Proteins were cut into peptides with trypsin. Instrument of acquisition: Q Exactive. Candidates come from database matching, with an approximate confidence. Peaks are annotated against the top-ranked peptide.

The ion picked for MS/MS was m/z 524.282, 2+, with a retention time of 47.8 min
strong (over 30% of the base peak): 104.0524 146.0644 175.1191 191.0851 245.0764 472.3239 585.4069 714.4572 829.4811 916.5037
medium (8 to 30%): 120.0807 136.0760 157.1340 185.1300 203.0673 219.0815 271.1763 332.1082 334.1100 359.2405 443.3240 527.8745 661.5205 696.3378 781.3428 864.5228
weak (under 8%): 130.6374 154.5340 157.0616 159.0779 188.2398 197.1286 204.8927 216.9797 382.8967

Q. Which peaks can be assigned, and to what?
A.
| m/z | ion |
|---|---|
| 104.0524 | immonium M |
| 157.1340 | internal IA-CO |
| 175.1191 | y1+ |
| 185.1300 | internal IA |
| 191.0851 | a2+ |
| 203.0673 | internal SD |
| 219.0815 | b2+ |
| 245.0764 | internal DE |
| 271.1763 | y2-NH3+ |
| 332.1082 | internal SDE |
| 334.1100 | b3+ |
| 359.2405 | y3+ |
| 472.3239 | y4+ |
| 585.4069 | y5+ |
| 714.4572 | y6+ |
| 829.4811 | y7+ |
| 916.5037 | y8+ |

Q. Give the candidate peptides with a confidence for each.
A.
* MSDEIIALR | 99%

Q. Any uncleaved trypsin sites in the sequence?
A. None.

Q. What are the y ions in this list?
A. y1, y3, y4, y5, y6, y7 and y8.

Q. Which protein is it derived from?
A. Outer membrane protein (HMPREF9195_01346, A0AA87NLU8, Treponema medium), residues 62 to 70.

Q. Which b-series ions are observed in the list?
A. b2 and b3.